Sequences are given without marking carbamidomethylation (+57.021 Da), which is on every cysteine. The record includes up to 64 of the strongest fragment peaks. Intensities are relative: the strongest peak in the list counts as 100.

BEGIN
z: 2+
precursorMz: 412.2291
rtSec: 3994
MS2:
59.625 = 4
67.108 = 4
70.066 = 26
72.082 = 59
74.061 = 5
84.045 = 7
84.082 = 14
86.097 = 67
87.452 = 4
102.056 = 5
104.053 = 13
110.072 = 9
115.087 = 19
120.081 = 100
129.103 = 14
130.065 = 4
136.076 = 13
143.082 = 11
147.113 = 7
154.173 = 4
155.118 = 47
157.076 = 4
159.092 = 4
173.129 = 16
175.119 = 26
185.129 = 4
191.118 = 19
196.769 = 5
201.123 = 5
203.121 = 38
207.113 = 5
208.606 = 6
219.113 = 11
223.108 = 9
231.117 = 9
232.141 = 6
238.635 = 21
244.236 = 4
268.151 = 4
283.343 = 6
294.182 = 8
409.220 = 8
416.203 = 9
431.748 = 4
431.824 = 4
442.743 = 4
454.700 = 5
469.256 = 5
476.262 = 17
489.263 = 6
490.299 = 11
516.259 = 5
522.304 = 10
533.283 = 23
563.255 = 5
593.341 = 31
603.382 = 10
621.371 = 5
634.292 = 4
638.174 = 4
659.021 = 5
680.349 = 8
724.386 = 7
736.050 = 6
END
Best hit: VMALSFR
ID confidence: 98%
Modifications: none
Formula: C37H62N10O9S
Error: +1.8 ppm
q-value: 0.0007
Source protein: GTPase activating protein (SH3 domain) binding protein 1 (A0A8C4H8Q6)
Position in protein: 65-71
Species: Dicentrarchus labrax
Observed mass: 822.444 Da
Order not shown by the fragments: S5-F6
Peak labels:
175.12 y1
409.22 y3
522.30 y4
593.34 y5
724.39 y6
231.12 b2
203.12 a2
173.13 int(LS-CO)
185.13 int(AL)
201.12 int(LS)
72.08 imm. V
86.10 imm. L/I
104.05 imm. M
120.08 imm. F

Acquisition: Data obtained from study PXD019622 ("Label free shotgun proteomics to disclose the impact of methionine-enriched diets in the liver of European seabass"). The analysed material came from Dicentrarchus labrax. Experimental condition: material: liver; time: 85 days of feeding. Protease used: trypsin. Source instrument: Q Exactive.